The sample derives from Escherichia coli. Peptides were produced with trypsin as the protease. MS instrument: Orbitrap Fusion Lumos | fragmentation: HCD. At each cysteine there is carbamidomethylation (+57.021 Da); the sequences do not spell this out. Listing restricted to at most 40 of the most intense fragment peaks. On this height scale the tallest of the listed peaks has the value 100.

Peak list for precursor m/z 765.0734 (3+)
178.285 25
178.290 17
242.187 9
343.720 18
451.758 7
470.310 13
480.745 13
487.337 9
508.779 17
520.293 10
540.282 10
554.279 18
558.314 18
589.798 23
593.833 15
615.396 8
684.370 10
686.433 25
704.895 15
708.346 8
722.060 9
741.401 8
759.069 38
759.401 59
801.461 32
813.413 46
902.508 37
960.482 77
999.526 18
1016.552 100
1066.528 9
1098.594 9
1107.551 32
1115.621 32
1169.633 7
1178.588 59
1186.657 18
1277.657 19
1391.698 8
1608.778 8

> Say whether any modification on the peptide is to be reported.
No.

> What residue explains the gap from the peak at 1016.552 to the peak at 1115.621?
Between the peaks lies a gap of 99.069, matching valine (V), for which the residue mass is 99.068.

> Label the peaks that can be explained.
y6(2+) 343.72 | y8(2+) 451.76 | y4-17 470.31 | b8(2+) 480.75 | y4 487.34 | y9(2+) 508.78 | b9(2+) 554.28 | y10(2+) 558.31 | b10(2+) 589.80 | y11(2+) 593.83 | y5 615.40 | b6 684.37 | y6 686.43 | y19(3+) 722.06 | parent-18(3+) 759.07 | parent-17(3+) 759.40 | y7 801.46 | b7 813.41 | y8 902.51 | b8 960.48 | y9-17 999.53 | y9 1016.55 | y10-17 1098.59 | b9 1107.55 | y10 1115.62 | y11-17 1169.63 | b10 1178.59 | y11 1186.66 | b11 1277.66 | b12 1391.70

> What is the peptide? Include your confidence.
1. ERIEGVEFFAVNTDAQALRK: firm